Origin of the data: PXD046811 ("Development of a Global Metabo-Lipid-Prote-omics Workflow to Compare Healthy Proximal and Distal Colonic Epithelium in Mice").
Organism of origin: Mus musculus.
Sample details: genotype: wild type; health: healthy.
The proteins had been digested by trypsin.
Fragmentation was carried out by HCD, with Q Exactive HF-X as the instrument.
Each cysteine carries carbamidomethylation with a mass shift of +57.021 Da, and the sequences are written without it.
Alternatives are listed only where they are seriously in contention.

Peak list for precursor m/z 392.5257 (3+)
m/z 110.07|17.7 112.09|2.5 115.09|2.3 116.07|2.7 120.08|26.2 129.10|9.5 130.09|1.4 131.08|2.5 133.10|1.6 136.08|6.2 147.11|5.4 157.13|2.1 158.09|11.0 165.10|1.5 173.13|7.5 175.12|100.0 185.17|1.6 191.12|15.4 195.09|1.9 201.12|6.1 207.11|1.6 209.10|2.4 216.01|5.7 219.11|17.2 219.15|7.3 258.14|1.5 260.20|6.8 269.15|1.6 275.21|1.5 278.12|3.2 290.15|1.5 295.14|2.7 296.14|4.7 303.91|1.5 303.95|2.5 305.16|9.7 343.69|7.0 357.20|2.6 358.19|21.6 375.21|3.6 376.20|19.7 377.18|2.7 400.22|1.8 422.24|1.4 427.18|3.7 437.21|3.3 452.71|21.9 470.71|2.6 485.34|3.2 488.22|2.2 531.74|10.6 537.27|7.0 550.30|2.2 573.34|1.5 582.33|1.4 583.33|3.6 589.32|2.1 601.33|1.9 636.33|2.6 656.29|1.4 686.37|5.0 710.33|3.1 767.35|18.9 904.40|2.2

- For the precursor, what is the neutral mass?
  1174.555 Da, from (m/z − 1.00728) × 3.

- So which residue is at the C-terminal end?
  It is arginine (R).

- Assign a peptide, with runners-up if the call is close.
  1. ISAHGCLFDR - 99%

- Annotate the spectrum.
  110.07 is Imm-H; 112.09 is Imm-R-NH3; 120.08 is Imm-F; 158.09 is y1-NH3; 173.13 is a2; 175.12 is y1; 195.09 is internal-HG; 201.12 is b2; 209.10 is internal-AH; 219.11 is y3++; 278.12 is internal-SAH-H2O; 290.15 is y2; 296.14 is internal-SAH; 437.21 is y3; 452.71 is y7++; 488.22 is y8++; 531.74 is y9++; 550.30 is y4; 710.33 is y5; 767.35 is y6; 904.40 is y7

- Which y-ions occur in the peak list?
  y1, y2, y3, y4, y5, y6, y7, y8 and y9.

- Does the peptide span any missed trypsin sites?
  None present.

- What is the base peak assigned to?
  m/z 175.12 corresponds to y1, i.e. the last residue (R), charge 1+.